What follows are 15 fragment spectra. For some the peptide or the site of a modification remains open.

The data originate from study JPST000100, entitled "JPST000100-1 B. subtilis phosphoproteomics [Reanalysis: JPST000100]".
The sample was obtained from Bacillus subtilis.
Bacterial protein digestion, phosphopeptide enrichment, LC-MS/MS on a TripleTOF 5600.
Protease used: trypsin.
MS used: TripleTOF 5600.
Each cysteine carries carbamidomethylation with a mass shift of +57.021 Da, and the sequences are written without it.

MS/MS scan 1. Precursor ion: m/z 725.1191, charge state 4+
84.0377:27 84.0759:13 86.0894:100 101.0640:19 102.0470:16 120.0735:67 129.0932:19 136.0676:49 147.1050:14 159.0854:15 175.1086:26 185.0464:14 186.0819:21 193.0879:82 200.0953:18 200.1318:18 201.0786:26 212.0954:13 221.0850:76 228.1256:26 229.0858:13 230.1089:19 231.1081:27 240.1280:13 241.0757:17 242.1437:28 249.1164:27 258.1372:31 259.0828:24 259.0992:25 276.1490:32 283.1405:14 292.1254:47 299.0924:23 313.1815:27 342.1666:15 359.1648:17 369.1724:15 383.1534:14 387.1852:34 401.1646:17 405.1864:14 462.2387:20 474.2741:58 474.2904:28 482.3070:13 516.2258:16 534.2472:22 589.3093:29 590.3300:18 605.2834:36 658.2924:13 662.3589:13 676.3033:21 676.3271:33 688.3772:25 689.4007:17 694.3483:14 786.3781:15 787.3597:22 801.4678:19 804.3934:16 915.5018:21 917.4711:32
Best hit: GYAVGQFNLNNLEFTQAILQAAEEEK [low, 60%]
Assigned peaks: {"292.1254": "b3", "387.1852": "y3-H2O", "516.2258": "y4-H2O", "534.2472": "y4", "605.2834": "y5", "658.2924": "y6-H2O", "676.3033": "y6", "786.3781": "y7-H2O", "787.3597": "y7-NH3", "804.3934": "y7", "917.4711": "y8"}

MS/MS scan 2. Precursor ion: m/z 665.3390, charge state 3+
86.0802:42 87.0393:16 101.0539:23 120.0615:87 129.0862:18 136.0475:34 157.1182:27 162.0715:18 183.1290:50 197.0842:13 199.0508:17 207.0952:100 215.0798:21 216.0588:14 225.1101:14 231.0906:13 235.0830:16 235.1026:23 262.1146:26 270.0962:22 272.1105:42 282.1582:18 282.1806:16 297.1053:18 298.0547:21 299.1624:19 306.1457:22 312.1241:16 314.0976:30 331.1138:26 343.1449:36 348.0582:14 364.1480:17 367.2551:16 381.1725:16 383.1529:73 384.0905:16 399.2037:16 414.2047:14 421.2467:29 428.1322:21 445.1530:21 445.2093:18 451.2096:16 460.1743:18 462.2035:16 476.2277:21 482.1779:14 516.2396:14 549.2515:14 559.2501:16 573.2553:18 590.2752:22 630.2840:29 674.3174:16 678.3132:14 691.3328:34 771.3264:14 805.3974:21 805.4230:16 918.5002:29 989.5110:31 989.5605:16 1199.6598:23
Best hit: SFAGVDAFPIALNTNDVDK [low, 60%]
Assigned peaks: {"306.1457": "b3", "451.2096": "y8-NH3++", "476.2277": "y4", "559.2501": "b6-H2O", "573.2553": "y5-NH3", "590.2752": "y5", "630.2840": "b7-H2O", "691.3328": "y6"}

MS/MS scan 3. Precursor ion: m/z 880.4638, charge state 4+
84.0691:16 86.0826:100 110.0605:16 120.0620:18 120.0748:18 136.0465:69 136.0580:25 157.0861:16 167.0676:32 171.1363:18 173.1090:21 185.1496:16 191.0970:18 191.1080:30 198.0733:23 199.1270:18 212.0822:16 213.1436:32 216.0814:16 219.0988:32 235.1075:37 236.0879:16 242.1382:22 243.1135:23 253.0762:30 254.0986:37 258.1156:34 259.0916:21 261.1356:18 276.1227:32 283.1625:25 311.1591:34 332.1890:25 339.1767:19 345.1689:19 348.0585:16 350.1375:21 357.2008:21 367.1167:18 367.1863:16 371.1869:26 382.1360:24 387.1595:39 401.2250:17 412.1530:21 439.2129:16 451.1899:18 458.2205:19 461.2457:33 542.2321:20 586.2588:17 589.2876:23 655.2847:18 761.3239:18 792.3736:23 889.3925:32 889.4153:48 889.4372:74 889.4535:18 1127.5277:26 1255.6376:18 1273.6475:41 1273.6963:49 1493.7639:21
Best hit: AFLEQFQSLQEGDIVVLAGSIPSSLPHDTYEK [low, 60%]
Assigned peaks: {"332.1890": "b3", "439.2129": "y3", "461.2457": "b4", "589.2876": "b5", "655.2847": "y5", "792.3736": "y15-H2O++", "889.4153": "y7"}

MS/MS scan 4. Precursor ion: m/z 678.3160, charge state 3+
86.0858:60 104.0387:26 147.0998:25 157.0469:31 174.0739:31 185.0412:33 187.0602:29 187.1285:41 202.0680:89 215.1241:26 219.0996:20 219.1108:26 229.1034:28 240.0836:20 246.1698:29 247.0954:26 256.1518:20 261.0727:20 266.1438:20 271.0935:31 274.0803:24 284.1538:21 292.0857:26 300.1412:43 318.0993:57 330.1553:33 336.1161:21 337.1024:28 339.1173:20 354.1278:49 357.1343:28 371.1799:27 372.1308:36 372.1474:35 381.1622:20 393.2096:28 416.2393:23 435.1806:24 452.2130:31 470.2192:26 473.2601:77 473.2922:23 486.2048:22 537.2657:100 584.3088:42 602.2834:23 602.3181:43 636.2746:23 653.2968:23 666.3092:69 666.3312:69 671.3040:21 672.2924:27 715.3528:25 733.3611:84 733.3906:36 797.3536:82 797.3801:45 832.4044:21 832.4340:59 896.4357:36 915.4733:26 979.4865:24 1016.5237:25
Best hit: NSSTIDALSTM[+15.9949]VMEGSM[+15.9949]VK [high, 90%]
Elemental formula: C81H141N21O33S3; Calculated monoisotopic mass: 2031.9163 Da; Share of listed intensity explained: 18%; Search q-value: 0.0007; Stretches of unproven order: N1-M11, G15-S16, M17-K19
Assigned peaks: {"372.1474": "b4-H2O", "393.2096": "y3", "537.2657": "y5", "666.3092": "y6", "671.3040": "b7-H2O", "672.2924": "b7-NH3", "797.3536": "y7", "896.4357": "y8"}

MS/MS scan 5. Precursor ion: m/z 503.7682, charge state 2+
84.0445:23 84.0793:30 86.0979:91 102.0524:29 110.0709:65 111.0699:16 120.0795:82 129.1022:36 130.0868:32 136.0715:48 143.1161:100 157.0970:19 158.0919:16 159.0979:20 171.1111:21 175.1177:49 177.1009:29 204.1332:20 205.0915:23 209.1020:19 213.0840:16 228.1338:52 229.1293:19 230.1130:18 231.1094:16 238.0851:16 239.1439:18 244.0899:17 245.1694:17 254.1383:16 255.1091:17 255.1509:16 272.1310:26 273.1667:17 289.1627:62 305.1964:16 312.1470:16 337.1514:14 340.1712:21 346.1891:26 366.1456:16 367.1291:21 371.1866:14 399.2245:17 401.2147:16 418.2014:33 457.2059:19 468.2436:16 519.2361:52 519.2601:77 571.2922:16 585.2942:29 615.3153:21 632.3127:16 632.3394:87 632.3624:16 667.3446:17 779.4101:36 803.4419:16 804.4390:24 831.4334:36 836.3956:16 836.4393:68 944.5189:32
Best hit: GLGFITENR [very high, 99%]
Elemental formula: C44H71N13O14; Calculated monoisotopic mass: 1005.5243 Da; Share of listed intensity explained: 44%; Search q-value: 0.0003; Stretches of unproven order: G1-L2
Assigned peaks: {"84.0445": "imm. E-H2O", "86.0979": "imm. L/I", "120.0795": "imm. F", "143.1161": "a2", "158.0919": "y1-NH3", "171.1111": "b2", "175.1177": "y1", "228.1338": "b3", "272.1310": "y2-NH3", "289.1627": "y2", "418.2014": "y3", "519.2601": "y4", "615.3153": "y5-NH3", "632.3394": "y5", "779.4101": "y6", "836.4393": "y7"}

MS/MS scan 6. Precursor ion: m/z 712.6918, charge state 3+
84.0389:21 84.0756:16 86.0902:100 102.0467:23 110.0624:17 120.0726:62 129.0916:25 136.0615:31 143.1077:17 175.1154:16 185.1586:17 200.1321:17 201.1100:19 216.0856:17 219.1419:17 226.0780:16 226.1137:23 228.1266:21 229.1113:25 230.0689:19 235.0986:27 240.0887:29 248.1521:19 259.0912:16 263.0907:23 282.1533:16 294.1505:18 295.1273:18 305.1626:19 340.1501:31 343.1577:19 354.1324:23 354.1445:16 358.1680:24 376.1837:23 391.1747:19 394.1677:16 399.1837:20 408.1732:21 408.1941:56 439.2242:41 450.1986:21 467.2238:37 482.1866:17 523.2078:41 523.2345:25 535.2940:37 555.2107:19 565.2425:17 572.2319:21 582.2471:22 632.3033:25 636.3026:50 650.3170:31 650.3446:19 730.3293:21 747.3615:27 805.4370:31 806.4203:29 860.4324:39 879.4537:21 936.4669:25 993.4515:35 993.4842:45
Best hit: EQNIDFLLAVGGGSVIDCTK [low, 60%]
Assigned peaks: {"354.1445": "b3-H2O", "408.1941": "y3", "467.2238": "b4-H2O", "523.2078": "y4", "582.2471": "b5-H2O", "636.3026": "y5", "993.4515": "y10"}

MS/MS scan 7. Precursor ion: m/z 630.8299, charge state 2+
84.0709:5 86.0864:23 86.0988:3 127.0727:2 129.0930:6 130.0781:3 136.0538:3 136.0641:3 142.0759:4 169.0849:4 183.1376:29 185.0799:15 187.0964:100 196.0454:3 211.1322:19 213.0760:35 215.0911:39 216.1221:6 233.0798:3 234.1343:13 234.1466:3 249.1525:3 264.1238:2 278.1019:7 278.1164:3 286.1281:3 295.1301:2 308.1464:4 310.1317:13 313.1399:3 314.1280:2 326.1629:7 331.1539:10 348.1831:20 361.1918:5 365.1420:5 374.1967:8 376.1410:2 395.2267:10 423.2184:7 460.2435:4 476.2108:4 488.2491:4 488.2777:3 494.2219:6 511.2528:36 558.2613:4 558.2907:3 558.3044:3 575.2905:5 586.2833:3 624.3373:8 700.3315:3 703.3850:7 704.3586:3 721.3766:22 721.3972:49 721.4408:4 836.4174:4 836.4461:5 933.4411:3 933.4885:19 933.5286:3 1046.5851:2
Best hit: DVLPDPIYNSK [very high, 99%]
Elemental formula: C57H89N13O19; Calculated monoisotopic mass: 1259.6398 Da; Share of listed intensity explained: 24%; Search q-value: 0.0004; Stretches of unproven order: D1-P4, S10-K11
Assigned peaks: {"86.0988": "imm. L/I", "234.1466": "y2", "348.1831": "y3", "361.1918": "y6++", "488.2491": "int. PIYN", "494.2219": "y4-NH3", "511.2528": "y4", "624.3373": "y5", "700.3315": "int. PDPIYN", "703.3850": "y6-H2O", "704.3586": "y6-NH3", "721.3972": "y6", "836.4174": "y7"}

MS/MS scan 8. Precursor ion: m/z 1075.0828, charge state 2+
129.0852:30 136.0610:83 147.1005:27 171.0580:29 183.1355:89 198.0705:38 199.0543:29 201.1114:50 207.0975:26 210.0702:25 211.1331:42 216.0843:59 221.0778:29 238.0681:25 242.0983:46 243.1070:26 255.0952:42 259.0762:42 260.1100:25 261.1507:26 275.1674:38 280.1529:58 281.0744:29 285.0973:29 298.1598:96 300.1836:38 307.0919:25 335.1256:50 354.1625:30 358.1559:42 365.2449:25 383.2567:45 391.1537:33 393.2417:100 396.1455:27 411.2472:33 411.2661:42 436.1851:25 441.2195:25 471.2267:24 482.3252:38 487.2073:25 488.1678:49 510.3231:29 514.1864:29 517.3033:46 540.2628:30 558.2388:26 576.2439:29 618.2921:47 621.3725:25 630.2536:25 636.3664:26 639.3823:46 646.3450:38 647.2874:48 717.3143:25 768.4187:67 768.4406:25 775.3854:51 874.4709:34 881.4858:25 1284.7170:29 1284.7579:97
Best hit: YGNTSAASIPISLVEELEAGK [high, 90%]
Elemental formula: C94H153N23O34; Calculated monoisotopic mass: 2148.0950 Da; Share of listed intensity explained: 13%; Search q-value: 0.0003; Stretches of unproven order: Y1-T4, S5-I9, P10-L13, L17-E18, A19-K21
Assigned peaks: {"275.1674": "y3", "436.1851": "b4", "517.3033": "y5", "576.2439": "b6-H2O", "646.3450": "y6", "647.2874": "b7-H2O", "775.3854": "y7", "874.4709": "y8", "1284.7170": "y12"}

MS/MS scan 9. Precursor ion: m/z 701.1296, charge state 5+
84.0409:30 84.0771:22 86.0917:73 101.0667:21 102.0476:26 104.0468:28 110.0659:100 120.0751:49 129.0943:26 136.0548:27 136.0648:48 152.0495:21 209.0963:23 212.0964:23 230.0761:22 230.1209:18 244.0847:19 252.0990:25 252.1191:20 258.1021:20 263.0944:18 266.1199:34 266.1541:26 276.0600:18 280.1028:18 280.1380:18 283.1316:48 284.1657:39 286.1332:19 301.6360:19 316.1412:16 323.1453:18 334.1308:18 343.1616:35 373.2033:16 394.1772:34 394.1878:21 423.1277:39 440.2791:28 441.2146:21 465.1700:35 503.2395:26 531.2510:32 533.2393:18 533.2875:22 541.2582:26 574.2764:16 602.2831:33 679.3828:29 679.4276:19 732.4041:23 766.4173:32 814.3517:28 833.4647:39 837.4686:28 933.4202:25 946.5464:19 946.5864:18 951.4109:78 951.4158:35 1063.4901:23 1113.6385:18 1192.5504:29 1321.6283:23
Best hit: HNAAHAFSDLQEMAASDCFDAVYIASPNALHK [high, 90%]
Elemental formula: C152H225N43O49S2; Calculated monoisotopic mass: 3500.5878 Da; Share of listed intensity explained: 18%; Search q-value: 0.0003; Stretches of unproven order: H1-A3, F7-D9, L10-Q11, E12-I24, P27-K32
Assigned peaks: {"266.1199": "b5++", "323.1453": "b3", "394.1878": "b4", "531.2510": "b5", "602.2831": "b6", "679.3828": "y6", "766.4173": "y7", "837.4686": "y8", "951.4109": "b9", "1192.5504": "b11"}

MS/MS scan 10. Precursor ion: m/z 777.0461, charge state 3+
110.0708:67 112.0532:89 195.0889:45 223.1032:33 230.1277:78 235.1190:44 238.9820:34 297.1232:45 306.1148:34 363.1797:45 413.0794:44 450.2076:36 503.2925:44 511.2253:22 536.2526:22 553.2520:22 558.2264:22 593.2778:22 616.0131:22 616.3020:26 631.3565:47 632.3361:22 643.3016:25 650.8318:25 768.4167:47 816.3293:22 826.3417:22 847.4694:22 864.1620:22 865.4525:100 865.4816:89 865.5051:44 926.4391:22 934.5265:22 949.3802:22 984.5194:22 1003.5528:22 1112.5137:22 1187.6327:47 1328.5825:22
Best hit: WATHGEPSYLNAHPHQSALGR [high, 90%]
Elemental formula: C103H149N33O30; Calculated monoisotopic mass: 2328.1148 Da; Share of listed intensity explained: 36%; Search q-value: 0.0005; Stretches of unproven order: W1-G5, E6-H13, S17-R21
Assigned peaks: {"110.0708": "imm. H", "230.1277": "a2", "363.1797": "int. PHQ", "450.2076": "int. PHQS", "503.2925": "y5", "553.2520": "b5", "631.3565": "y6", "768.4167": "y7", "847.4694": "y8-H2O", "865.4525": "y8", "984.5194": "y9-H2O"}

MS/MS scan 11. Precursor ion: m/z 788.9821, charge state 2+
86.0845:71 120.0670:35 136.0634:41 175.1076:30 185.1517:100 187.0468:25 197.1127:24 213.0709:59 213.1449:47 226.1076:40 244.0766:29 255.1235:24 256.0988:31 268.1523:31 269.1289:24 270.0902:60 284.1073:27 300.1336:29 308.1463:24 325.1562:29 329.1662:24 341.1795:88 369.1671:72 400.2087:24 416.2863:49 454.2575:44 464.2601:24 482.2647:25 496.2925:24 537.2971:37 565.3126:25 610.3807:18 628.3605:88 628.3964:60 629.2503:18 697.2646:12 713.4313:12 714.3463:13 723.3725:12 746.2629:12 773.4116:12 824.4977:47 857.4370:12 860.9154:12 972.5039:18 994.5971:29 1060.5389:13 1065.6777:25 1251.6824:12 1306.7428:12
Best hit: IVIADAGLPVPDGVLK [high, 90%]
Elemental formula: C73H125N17O21; Calculated monoisotopic mass: 1575.9236 Da; Share of listed intensity explained: 14%; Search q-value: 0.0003; Stretches of unproven order: I1-I3, A4-A6, G7-L8, P9-V10, P11-D12, G13-K16
Assigned peaks: {"416.2863": "y4", "628.3605": "y6", "824.4977": "y8", "994.5971": "y10", "1251.6824": "y13"}

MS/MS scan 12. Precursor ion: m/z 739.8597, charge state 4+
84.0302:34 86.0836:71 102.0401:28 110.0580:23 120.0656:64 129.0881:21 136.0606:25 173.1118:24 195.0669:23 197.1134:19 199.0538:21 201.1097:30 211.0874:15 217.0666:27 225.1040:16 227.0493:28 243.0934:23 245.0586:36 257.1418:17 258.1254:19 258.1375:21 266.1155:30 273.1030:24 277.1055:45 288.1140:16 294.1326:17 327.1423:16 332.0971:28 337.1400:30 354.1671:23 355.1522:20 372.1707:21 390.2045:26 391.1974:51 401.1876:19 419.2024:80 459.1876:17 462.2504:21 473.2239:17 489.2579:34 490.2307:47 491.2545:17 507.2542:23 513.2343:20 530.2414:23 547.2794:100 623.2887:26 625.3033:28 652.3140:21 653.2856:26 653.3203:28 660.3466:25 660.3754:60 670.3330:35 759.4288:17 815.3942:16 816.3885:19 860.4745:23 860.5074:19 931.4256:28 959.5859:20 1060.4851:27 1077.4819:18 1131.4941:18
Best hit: QLGHAYYDEASEDEIFEVTVIGTNQK [low, 60%]
Assigned peaks: {"390.2045": "int. EIF", "419.2024": "b4-NH3", "489.2579": "b5-H2O", "547.2794": "y5", "652.3140": "b6-H2O", "660.3754": "y6", "670.3330": "b6", "759.4288": "y7", "815.3942": "b7-H2O", "860.4745": "y8", "1077.4819": "b9", "1131.4941": "b10-NH3"}

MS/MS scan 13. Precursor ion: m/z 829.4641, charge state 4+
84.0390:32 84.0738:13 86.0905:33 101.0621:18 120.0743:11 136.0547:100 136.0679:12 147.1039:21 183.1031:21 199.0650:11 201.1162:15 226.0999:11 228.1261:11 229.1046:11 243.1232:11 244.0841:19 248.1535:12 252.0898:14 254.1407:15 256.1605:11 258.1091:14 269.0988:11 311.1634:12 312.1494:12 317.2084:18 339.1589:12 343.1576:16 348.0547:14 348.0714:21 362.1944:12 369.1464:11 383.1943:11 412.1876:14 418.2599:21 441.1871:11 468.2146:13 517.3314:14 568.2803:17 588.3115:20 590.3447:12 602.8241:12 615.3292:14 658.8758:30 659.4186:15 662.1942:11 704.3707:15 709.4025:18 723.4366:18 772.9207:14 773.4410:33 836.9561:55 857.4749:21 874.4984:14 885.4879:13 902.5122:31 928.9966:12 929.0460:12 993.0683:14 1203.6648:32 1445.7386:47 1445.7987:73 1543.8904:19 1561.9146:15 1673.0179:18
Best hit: VRGYRIELSEIEVQLAQLSEVQDAAVTAVK [high, 90%]
Elemental formula: C145H244N40O48; Calculated monoisotopic mass: 3313.7882 Da; Share of listed intensity explained: 31%; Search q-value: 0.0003; Stretches of unproven order: V1-E7, L8-E10, L15-A16, L18-V21, Q22-D23, T27-K30
Assigned peaks: {"258.1091": "int. DAA", "418.2599": "y4", "517.3314": "y5", "615.3292": "b5-NH3", "658.8758": "b11++", "659.4186": "y7", "772.9207": "b13++", "836.9561": "b14++", "857.4749": "b7-NH3", "874.4984": "b7", "885.4879": "y9-NH3", "902.5122": "y9", "928.9966": "b16++", "993.0683": "b17++", "1203.6648": "b10", "1445.7987": "b12"}

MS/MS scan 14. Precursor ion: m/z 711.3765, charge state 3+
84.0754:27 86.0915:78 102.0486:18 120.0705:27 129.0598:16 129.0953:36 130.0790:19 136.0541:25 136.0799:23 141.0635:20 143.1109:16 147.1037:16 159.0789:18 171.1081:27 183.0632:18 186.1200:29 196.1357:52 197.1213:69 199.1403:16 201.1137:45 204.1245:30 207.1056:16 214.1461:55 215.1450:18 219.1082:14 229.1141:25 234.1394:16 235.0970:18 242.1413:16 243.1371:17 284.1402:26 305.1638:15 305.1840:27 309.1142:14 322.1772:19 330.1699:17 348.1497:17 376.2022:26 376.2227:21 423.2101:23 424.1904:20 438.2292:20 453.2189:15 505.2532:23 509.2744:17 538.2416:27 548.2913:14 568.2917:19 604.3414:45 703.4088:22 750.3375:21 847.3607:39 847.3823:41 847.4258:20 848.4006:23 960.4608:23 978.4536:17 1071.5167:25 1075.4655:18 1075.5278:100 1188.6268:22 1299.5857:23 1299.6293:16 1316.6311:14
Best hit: QLPWREYDIDIVVEATGK [high, 90%]
Elemental formula: C97H150N24O30; Calculated monoisotopic mass: 2131.0950 Da; Share of listed intensity explained: 13%; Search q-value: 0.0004; Stretches of unproven order: Q1-D10, T16-K18
Assigned peaks: {"305.1840": "y3", "322.1772": "b3-NH3", "376.2227": "y4", "505.2532": "y5", "604.3414": "y6", "703.4088": "y7", "1071.5167": "b8-NH3", "1299.5857": "b10-NH3", "1316.6311": "b10"}

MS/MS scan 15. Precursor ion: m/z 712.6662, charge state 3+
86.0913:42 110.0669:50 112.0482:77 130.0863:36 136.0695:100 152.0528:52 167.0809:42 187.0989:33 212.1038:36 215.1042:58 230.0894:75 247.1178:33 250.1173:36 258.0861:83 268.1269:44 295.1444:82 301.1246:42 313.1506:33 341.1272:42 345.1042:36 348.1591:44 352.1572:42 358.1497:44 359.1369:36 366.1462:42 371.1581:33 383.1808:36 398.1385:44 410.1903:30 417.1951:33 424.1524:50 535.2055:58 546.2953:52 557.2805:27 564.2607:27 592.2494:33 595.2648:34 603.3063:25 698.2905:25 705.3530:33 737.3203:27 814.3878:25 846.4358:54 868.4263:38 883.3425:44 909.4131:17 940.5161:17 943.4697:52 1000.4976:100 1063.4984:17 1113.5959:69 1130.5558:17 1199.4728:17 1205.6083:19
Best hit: VDGEPCTTYIGPDGAGHYVK [high, 90%]
Elemental formula: C93H138N24O32S; Calculated monoisotopic mass: 2134.9630 Da; Share of listed intensity explained: 19%; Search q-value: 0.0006; Stretches of unproven order: V1-D2, G3-E4, P5-Y9, P12-G16, H17-K20
Assigned peaks: {"130.0863": "y1-NH3", "215.1042": "b2", "546.2953": "y4", "557.2805": "y11++", "868.4263": "y16++", "943.4697": "y9", "1000.4976": "y10", "1113.5959": "y11"}